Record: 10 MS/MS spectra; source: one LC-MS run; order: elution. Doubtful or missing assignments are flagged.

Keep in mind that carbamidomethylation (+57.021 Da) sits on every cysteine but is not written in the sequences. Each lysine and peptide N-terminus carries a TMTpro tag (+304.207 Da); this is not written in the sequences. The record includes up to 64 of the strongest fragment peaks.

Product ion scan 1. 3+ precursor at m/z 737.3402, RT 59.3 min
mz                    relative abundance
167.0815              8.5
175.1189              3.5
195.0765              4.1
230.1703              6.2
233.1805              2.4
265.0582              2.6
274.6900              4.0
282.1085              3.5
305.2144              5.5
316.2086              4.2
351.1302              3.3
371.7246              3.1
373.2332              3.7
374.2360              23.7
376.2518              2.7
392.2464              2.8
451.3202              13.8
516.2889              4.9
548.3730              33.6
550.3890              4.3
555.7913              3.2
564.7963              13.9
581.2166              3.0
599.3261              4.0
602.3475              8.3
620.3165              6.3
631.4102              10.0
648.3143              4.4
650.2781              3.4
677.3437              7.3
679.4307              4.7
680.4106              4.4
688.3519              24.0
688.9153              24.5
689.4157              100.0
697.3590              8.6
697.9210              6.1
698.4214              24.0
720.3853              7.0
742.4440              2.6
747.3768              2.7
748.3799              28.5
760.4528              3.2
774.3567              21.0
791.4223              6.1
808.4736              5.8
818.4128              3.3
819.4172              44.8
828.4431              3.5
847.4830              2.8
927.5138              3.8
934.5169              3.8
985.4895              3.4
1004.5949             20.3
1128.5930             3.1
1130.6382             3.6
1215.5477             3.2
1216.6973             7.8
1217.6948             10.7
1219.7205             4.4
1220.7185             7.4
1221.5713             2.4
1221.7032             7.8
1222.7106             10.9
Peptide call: S(+79.97)VEGASS(+79.97)DNGYEVK (0.25); alternatively SVEGAS(+79.97)S(+79.97)DNGYEVK (0.25); alternatively S(+79.97)VEGAS(+79.97)SDNGYEVK (0.25); alternatively SVEGAS(+79.97)SDNGY(+79.97)EVK (0.05)
The fragments leave the site open.
Peak labels (first sequence): y1 (451.3202); y2 (550.3890); y3 (679.4307); y7 (1128.5930); y7(2+) (564.7963); y7-18(2+) (555.7913); b3-98 (602.3475); intact tag (305.2144)

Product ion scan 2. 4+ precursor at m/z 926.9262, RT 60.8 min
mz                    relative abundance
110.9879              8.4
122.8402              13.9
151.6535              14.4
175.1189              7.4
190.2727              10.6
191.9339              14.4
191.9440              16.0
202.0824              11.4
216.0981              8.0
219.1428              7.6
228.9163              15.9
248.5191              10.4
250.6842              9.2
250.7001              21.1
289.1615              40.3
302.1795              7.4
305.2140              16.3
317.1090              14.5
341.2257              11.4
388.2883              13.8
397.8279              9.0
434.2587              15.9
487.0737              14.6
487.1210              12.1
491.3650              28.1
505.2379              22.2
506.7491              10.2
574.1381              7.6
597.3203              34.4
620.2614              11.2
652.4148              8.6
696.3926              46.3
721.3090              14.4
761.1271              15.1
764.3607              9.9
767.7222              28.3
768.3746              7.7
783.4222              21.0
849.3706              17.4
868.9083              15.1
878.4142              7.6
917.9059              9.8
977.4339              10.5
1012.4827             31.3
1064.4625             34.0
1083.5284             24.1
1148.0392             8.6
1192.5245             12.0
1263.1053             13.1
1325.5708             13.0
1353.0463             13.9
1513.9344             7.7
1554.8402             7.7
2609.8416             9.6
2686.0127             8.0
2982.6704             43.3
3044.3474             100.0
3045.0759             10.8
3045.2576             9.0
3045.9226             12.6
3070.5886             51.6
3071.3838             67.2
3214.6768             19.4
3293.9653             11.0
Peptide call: EYVSNDATQS(+79.97)DDEEKLQSQQTDTDGGR (0.95); alternatively EYVSNDAT(+79.97)QSDDEEKLQSQQTDTDGGR (0.05)
The fragments leave the site open.
Elemental formula: C135[13C]14H237N38[15N]4O65P
Precursor mass error: +3.7 ppm
Peak labels (first sequence): y1 (175.1189); y3 (289.1615); y5 (505.2379); y6 (620.2614); y7 (721.3090); y8 (849.3706); y9 (977.4339); y10 (1064.4625); y11 (1192.5245); b1 (434.2587); b2 (597.3203); b3 (696.3926); b4 (783.4222); b6 (1012.4827); b7 (1083.5284); y18-98(2+) (1148.0392); int. SND (317.1090); intact tag (305.2140)

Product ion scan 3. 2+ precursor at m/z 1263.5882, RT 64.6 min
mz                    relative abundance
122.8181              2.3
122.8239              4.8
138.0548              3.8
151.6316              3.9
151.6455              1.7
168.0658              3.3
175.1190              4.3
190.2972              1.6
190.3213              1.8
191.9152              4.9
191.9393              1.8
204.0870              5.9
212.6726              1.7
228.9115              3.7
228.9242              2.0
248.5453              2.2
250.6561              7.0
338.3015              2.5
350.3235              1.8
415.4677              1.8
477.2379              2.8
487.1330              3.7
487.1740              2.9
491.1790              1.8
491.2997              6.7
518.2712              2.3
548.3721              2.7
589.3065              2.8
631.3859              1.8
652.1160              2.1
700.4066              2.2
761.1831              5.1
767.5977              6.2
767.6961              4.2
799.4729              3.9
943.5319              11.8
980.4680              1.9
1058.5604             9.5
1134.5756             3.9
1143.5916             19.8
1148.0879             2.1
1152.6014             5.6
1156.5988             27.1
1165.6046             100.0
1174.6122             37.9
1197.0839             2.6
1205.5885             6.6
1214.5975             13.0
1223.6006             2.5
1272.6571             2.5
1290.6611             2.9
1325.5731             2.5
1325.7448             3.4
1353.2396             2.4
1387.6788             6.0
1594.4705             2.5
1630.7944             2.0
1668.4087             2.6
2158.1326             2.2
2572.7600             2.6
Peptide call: S(+79.97)RTS(+79.97)VQTEDDQLIAGQSAR (0.65); alternatively SRT(+79.97)S(+79.97)VQTEDDQLIAGQSAR (0.15); alternatively S(+79.97)RTSVQT(+79.97)EDDQLIAGQSAR (0.05)
The fragments leave the site open.
Peak labels (first sequence): y1 (175.1190); y5 (518.2712); y6 (589.3065); y9 (943.5319); y10 (1058.5604); y15 (1630.7944); b3-98 (631.3859); precursor-98(2+) (1214.5975)

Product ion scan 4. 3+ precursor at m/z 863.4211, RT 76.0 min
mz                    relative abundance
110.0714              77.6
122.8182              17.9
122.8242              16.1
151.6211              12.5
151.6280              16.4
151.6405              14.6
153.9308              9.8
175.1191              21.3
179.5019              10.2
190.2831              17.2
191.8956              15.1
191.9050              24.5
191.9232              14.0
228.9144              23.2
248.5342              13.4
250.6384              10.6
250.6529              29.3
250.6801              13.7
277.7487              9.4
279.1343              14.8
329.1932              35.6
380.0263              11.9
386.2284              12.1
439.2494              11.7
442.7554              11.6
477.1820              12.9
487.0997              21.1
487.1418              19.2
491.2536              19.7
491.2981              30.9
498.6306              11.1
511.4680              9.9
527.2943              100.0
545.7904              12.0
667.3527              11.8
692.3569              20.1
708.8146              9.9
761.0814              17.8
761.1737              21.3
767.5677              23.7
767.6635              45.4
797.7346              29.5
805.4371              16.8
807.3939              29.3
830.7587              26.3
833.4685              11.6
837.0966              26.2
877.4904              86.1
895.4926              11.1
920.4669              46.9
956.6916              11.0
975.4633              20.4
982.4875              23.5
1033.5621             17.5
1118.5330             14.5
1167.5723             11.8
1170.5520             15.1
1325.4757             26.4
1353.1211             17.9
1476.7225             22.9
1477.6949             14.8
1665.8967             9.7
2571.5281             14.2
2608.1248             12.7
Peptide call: DASGGIDLGEEQHPLGT(+79.97)PTPGR (0.90)
Elemental formula: C100[13C]7H172N29[15N]2O41P
Precursor mass error: +6.7 ppm
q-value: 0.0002
Peak labels: y1 (175.1191); y3 (329.1932); y5 (527.2943); y9 (975.4633); b5 (692.3569); b6 (805.4371); b7 (920.4669); b8 (1033.5621); b12 (1476.7225); b13(2+) (807.3939); y7-98 (667.3527); y9-98 (877.4904); y9-98(2+) (439.2494); b17-98(2+) (982.4875); b20-17(2+) (1170.5520); precursor-98(3+) (830.7587); immonium H (110.0714)

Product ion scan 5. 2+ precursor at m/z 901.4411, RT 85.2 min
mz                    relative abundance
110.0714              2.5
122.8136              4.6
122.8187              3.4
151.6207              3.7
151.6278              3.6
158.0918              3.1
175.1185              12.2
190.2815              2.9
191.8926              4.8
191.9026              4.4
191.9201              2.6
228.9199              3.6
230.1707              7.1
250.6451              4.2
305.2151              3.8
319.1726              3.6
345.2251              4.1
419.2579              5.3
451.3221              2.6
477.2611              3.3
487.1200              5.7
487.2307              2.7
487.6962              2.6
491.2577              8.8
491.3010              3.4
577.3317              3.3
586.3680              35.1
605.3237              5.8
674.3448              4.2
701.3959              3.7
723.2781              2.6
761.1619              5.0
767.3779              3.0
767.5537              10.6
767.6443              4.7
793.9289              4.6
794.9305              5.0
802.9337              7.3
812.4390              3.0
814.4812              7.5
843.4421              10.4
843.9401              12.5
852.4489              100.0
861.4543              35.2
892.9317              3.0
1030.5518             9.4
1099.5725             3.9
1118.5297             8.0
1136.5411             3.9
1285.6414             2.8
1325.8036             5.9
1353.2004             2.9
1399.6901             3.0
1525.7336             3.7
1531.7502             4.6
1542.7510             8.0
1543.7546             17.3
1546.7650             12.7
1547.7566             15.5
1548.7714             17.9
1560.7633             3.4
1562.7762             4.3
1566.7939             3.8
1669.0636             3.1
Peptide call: NGES(+79.97)SELDLQGIR (0.98)
Elemental formula: C65[13C]7H122N19[15N]2O30P
Precursor mass error: +5.4 ppm
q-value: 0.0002
Peak labels: y1 (175.1185); y3 (345.2251); y5 (586.3680); y6 (701.3959); y7 (814.4812); y9 (1030.5518); b1 (419.2579); b3 (605.3237); y1-17 (158.0918); y10-98 (1099.5725); y12-98 (1285.6414); b4-98 (674.3448); b8-98 (1118.5297); a3 (577.3317); precursor-98(2+) (852.4489); precursor-17(2+) (892.9317); intact tag (305.2151)

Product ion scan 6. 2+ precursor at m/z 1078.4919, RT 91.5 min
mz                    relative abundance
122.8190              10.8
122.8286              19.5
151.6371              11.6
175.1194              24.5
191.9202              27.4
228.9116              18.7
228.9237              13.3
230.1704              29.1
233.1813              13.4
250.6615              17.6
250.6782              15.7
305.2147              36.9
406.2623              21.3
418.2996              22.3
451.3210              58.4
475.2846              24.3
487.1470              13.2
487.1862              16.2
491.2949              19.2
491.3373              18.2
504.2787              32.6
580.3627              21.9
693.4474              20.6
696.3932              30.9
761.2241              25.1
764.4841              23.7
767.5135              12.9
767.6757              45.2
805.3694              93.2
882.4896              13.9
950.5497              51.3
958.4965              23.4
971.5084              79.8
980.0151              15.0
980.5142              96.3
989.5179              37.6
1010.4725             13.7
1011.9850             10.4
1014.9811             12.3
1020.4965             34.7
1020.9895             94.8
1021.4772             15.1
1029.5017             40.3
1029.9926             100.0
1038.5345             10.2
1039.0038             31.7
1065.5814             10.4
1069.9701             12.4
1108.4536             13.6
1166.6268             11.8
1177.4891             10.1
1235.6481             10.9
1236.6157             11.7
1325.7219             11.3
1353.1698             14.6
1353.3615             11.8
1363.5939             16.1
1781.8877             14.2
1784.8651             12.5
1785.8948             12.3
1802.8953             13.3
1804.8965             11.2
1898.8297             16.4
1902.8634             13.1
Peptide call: TS(+79.97)SYS(+79.97)TDGEALEK (0.35); alternatively TS(+79.97)SY(+79.97)STDGEALEK (0.25); alternatively TS(+79.97)S(+79.97)YSTDGEALEK (0.15); alternatively TSS(+79.97)YS(+79.97)TDGEALEK (0.10)
The fragments leave the site open.
Peak labels (first sequence): y1 (451.3210); y2 (580.3627); y3 (693.4474); y4 (764.4841); y6 (950.5497); y7 (1065.5814); y8 (1166.6268); b1 (406.2623); y9-98 (1235.6481); b2-98 (475.2846); b7-98 (1108.4536); precursor-98(2+) (1029.5017); precursor-17(2+) (1069.9701); intact tag (305.2147)

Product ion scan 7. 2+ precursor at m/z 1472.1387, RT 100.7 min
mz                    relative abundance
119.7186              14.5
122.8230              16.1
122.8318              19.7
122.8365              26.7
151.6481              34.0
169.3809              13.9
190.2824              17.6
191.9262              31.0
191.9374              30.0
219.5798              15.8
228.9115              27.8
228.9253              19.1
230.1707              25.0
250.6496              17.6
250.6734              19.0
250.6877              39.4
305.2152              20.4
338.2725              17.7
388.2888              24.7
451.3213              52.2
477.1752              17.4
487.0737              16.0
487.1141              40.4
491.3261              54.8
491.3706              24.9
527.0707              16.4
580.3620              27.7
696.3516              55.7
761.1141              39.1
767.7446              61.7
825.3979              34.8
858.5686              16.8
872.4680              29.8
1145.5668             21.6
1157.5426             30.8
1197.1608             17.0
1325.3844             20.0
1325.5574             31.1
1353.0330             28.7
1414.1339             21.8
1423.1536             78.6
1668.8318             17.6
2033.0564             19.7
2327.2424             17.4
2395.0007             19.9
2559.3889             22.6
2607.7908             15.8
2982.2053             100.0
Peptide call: FEDEGAGFEES(+79.97)SETGDYEEK (0.50); alternatively FEDEGAGFEESS(+79.97)ETGDYEEK (0.40)
The fragments leave the site open.
Peak labels (first sequence): y1 (451.3213); y2 (580.3620); y4 (872.4680); y7 (1145.5668); b3 (696.3516); b4 (825.3979); b8 (1157.5426); precursor-98(2+) (1423.1536); intact tag (305.2152)

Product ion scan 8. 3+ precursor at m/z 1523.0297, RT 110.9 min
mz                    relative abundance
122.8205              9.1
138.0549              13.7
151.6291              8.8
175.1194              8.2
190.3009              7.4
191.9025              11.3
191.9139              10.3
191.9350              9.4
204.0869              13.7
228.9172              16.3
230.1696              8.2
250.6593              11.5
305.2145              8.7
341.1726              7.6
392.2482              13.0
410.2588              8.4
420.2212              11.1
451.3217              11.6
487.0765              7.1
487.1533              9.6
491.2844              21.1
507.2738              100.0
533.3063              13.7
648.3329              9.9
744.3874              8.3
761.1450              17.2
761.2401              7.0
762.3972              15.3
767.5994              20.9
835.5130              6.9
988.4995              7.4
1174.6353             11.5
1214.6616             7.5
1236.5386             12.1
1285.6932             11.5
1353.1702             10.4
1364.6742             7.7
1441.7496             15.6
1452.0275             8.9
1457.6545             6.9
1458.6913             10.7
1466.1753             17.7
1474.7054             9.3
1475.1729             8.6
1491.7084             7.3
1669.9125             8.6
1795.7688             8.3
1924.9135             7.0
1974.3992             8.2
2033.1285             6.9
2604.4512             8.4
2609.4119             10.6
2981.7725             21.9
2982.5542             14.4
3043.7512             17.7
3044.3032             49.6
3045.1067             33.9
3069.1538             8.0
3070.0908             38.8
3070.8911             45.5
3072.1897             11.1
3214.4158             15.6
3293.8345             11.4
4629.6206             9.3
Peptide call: SNGPT(+79.97)PELLASSPPDNKS(+79.97)PDEATAADQESEDDLSASR (0.20); alternatively SNGPT(+79.97)PELLASS(+79.97)PPDNKSPDEATAADQESEDDLSASR (0.15); alternatively SNGPTPELLASS(+79.97)PPDNKS(+79.97)PDEATAADQESEDDLSASR (0.05); alternatively SNGPT(+79.97)PELLASSPPDNKSPDEAT(+79.97)AADQESEDDLSASR (0.05)
The fragments leave the site open.
Peak labels (first sequence): y1 (175.1194); y4 (420.2212); y5 (533.3063); y6 (648.3329); y11 (1236.5386); b1 (392.2482); b10 (1364.6742); y25-98(2+) (1466.1753); intact tag (305.2145)

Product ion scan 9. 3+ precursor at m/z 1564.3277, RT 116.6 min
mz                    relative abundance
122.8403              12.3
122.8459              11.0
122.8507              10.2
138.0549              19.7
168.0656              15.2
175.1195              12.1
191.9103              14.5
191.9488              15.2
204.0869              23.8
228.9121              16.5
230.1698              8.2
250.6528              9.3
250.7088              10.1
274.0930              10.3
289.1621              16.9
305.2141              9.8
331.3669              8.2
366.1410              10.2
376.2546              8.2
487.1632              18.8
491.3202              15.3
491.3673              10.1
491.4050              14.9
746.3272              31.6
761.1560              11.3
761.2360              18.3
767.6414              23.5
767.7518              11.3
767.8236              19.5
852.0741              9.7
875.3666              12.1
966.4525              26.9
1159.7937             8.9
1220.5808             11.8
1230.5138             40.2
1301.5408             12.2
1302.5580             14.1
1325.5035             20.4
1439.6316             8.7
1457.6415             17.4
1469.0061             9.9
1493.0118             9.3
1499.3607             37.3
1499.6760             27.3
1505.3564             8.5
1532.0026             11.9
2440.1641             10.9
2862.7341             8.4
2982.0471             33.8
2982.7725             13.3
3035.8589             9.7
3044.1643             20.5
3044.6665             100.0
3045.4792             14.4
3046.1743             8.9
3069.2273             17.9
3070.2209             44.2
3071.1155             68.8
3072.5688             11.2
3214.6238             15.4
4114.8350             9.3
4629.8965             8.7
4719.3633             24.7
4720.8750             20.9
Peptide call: ADVSCEPLEEVEKCSDS(+79.97)QS(+79.97)WEGVAPEEEPCAENR (0.35); alternatively ADVSCEPLEEVEKCS(+79.97)DS(+79.97)QSWEGVAPEEEPCAENR (0.25); alternatively ADVSCEPLEEVEKCS(+79.97)DSQS(+79.97)WEGVAPEEEPCAENR (0.25)
The fragments leave the site open.
Peak labels (first sequence): y1 (175.1195); y2 (289.1621); y6 (746.3272); y7 (875.3666); y10 (1230.5138); y11 (1301.5408); y13 (1457.6415); b1 (376.2546); b6 (966.4525); y13-18 (1439.6316); b16-17 (2440.1641); b16-17(2+) (1220.5808); intact tag (305.2141)

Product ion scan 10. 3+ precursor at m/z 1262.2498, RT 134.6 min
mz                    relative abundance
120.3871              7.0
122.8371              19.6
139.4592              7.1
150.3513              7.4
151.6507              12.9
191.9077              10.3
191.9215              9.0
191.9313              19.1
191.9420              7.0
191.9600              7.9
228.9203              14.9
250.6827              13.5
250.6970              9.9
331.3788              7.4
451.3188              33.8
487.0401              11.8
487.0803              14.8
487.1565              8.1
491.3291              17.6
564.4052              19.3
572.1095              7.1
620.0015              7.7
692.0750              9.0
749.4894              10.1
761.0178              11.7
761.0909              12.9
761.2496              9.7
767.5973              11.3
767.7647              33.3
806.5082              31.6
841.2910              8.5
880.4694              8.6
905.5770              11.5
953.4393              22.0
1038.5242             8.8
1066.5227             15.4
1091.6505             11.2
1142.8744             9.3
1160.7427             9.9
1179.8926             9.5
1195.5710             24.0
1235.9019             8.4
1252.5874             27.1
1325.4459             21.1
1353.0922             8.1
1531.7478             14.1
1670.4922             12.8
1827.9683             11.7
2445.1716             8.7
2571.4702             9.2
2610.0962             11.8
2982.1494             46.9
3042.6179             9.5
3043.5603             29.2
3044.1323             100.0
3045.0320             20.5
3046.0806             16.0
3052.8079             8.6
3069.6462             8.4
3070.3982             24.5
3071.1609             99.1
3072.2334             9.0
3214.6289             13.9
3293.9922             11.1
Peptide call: TSEDTDLEGPLS(+79.97)PDSS(+79.97)PTEVGDADVGGQLK (0.60); alternatively TSEDTDLEGPLS(+79.97)PDS(+79.97)SPTEVGDADVGGQLK (0.15); alternatively TSEDTDLEGPLS(+79.97)PDSSPT(+79.97)EVGDADVGGQLK (0.05); alternatively TSEDTDLEGPLSPDS(+79.97)S(+79.97)PTEVGDADVGGQLK (0.05)
The fragments leave the site open.
Peak labels (first sequence): y1 (451.3188); y2 (564.4052); y4 (749.4894); y5 (806.5082); y6 (905.5770); y8 (1091.6505); b6 (953.4393); b7 (1066.5227); b8 (1195.5710); b9 (1252.5874); b12-98 (1531.7478); a7 (1038.5242)

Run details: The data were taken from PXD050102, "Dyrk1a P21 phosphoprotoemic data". The sample comes from Mus musculus. Whole brains snap-frozen, trypsin-digested, fractionated by solid-phase extraction; phosphopeptides enriched by site-specific antibody immunoaffinity (protein A beads); LC-MS/MS on Orbitrap Fusion. Conditions of this sample: material: whole brain; time: postnatal day 21; extract: phosphopeptide immunoaffinity enrichment. Protease: trypsin. Data were collected with HCD fragmentation on Orbitrap Fusion.